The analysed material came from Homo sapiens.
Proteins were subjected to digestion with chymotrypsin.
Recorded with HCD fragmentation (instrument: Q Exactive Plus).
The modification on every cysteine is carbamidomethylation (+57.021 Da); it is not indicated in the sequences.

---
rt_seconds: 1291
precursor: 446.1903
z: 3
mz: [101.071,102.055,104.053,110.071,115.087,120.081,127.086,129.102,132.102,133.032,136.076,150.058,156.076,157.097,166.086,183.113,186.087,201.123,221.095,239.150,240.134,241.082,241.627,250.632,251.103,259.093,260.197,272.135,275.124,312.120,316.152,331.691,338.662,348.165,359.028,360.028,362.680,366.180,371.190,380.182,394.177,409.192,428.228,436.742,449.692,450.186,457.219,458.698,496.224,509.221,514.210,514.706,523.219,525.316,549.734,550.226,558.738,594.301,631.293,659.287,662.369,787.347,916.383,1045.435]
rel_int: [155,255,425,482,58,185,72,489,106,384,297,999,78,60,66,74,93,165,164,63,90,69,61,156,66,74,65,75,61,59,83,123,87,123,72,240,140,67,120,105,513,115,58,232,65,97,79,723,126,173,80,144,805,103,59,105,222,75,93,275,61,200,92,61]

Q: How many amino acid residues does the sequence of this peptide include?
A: 11 amino acid residues.

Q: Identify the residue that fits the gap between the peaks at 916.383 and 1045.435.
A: The gap comes to 129.052. The residue that fits is glutamate (E), residue mass 129.043.

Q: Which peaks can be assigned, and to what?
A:
imm(Q) 101.071
imm(E) 102.055
imm(M) 104.053
imm(H) 110.071
imm(Y) 136.076
y1 150.058
y2 221.095
internal EE-H2O 241.082
internal SY 251.103
internal EE 259.093
b2 272.135
b6^2+ 394.177
b3 409.192
b7-H2O^2+ 449.692
b7-NH3^2+ 450.186
b7^2+ 458.698
b4 496.224
b8-H2O^2+ 514.210
b8-NH3^2+ 514.706
b8^2+ 523.219
b9-H2O^2+ 549.734
b9^2+ 558.738
a5 631.293
b5 659.287
b6 787.347
b7 916.383
b8 1045.435

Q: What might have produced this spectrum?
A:
1) RDHSYQEEAAM | very strong

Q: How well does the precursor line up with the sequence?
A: Error -1.7 ppm vs. calculated m/z 446.1911.

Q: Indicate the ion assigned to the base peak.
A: mz=150.058; ion=y1; description=the last residue (M), charge 1+

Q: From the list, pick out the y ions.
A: y1 and y2.